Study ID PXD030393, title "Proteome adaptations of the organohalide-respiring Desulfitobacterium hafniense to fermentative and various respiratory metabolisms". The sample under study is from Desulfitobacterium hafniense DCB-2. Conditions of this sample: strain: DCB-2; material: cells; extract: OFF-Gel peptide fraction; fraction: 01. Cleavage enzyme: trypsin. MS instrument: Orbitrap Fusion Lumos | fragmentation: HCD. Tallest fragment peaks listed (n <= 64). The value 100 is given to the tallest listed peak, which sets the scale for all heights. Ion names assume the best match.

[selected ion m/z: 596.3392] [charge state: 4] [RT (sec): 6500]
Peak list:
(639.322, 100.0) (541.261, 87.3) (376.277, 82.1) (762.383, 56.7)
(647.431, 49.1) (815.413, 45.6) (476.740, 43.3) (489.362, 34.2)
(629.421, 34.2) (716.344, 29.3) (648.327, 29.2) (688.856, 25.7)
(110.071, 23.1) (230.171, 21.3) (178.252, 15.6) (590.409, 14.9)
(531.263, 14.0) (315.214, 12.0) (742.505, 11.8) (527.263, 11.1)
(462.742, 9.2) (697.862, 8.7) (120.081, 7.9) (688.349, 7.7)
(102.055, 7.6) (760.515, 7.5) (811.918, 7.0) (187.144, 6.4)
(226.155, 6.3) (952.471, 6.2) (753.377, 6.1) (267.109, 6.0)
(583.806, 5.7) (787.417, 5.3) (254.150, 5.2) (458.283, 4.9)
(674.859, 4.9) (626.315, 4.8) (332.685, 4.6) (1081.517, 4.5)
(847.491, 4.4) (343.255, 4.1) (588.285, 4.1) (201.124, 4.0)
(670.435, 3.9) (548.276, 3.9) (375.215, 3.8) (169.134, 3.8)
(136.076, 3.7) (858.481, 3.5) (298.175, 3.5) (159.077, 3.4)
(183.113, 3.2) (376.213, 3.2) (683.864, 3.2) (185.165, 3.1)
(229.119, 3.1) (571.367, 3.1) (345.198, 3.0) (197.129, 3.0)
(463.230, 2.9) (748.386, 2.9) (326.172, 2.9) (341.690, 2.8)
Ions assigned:
376.277,y1
489.362,y2
590.409,y3
647.431,y4
760.515,y5
345.198,b1
531.263,b3
588.285,b4
716.344,b5
815.413,b6
952.471,b7
476.740,b7²⁺
1081.517,b8
541.261,b8²⁺
648.327,b10²⁺
697.862,b11²⁺
762.383,b12²⁺
811.918,b13²⁺
629.421,y4-H2O
315.214,y4-H2O²⁺
742.505,y5-H2O
639.322,b10-H2O²⁺
688.856,b11-H2O²⁺
753.377,b12-H2O²⁺
688.349,a5
787.417,a6
159.077,GT internal
183.113,TV-H2O internal
201.124,TV internal
229.119,VE internal
267.109,HE internal
102.055,Imm-E
110.071,Imm-H
230.171,whole tag
Likeliest peptide: [+229.1629]-DADGQVHELTVEVLGTIK[+229.1629] [0.99]
Mods: a TMT 6/10/11-plex tag on the N-terminus and a TMT 6/10/11-plex tag on K18; Calculated monoisotopic mass: 2381.3208 Da; Precursor error: +2.9 ppm; Backbone bonds with an ion: 15 of 17; From protein: Uncharacterized protein (Dhaf_2923, B8FYM3); Taxon: Desulfitobacterium hafniense; Order not shown by the fragments: A2-D3, L9-T10